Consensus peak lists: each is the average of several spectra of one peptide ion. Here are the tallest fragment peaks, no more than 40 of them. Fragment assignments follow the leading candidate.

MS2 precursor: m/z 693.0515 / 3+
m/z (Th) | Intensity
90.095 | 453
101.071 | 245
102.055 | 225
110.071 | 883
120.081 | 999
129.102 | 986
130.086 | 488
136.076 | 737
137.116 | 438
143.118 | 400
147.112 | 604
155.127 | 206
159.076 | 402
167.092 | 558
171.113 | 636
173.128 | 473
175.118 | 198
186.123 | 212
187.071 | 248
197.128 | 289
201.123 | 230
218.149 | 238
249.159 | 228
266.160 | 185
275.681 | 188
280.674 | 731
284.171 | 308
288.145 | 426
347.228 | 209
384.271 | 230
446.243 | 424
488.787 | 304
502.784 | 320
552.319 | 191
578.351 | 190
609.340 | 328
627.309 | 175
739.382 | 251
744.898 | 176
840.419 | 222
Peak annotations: 102.055 (immonium E) | 110.071 (immonium H) | 120.081 (b2-NH3++) | 129.102 (y1-H2O+) | 130.086 (y1-NH3+) | 147.112 (y1+) | 280.674 (b4-H2O++) | 347.228 (y3+) | 384.271 (b3+) | 446.243 (b7++) | 502.784 (b8++) | 552.319 (b9++) | 578.351 (b4+) | 609.340 (b10++) | 744.898 (b13++)
Leading candidate: RVKH[+57.0215]PSEIVNVGDEITVK
Match probability: 0.80
Other candidates: RVK[+57.0215]HPSEIVNVGDEITVK (prob. 0.15)
Too few site-determining ions to place the modification firmly.
From protein: Small ribosomal subunit protein bS1 (rpsA, P0AG67)
Position in protein: 227-244
Protein's organism: Escherichia coli

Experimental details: Taxon: Escherichia coli. Fragmentation was done with HCD.